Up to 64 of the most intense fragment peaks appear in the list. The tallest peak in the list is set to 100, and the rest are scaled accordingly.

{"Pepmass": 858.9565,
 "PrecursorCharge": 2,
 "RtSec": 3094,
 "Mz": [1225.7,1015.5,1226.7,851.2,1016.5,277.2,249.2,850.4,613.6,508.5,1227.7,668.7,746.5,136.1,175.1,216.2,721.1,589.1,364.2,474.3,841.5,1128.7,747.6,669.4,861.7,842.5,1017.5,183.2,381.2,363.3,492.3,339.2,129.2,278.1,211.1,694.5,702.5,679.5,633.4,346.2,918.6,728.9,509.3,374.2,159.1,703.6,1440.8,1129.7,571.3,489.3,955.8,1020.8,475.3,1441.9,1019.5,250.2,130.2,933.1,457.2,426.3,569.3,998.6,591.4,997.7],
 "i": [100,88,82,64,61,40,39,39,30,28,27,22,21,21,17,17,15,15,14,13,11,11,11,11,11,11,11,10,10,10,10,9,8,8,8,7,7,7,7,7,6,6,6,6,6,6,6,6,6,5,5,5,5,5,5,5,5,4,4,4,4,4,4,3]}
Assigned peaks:
- imm(W), 159.1
- y1, 175.1
- a2, 249.2
- b2, 277.2
- b3-18, 346.2
- b3, 364.2
- b4-18, 474.3
- y3, 489.3
- b4, 492.3
- y9(2+), 508.5
- b5-18, 571.3
- b5, 589.1
- y11(2+), 613.6
- y5, 633.4
- b6, 702.5
- y13(2+), 721.1
- y6, 746.5
- y6 13C, 747.6
- parent-18(2+), 850.4
- y7, 861.7
- y8, 918.6
- y9-18, 997.7
- y9-17, 998.6
- y9, 1015.5
- y9 13C, 1016.5
- y10, 1128.7
- y10 13C, 1129.7
- y11, 1225.7
- y11 13C, 1226.7
- y13, 1440.8
- y13 13C, 1441.9
Leading candidate: YLSQPLPGDLGSWKR (0.99)
Molecular formula: C79H121N21O22 | Error: -0.6 ppm | Backbone bonds with an ion: 11 of 14 | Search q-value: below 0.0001 | Observed mass: 1715.898 Da | Order not fixed by the main ion series: Y1-L2, G11-S12, W13-K14

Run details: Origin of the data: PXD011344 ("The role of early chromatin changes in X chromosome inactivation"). Taxon: Mus musculus. Sample conditions: strain: TX1072 female embryonic stem cell line or derived clone; material: embryonic stem cell nuclear extract; extract: anti-FLAG immunoprecipitation, on-bead digest. Proteins were subjected to digestion with trypsin. Acquired on Orbitrap Fusion with HCD. Fragment masses are of low resolution, good to about 0.5 m/z.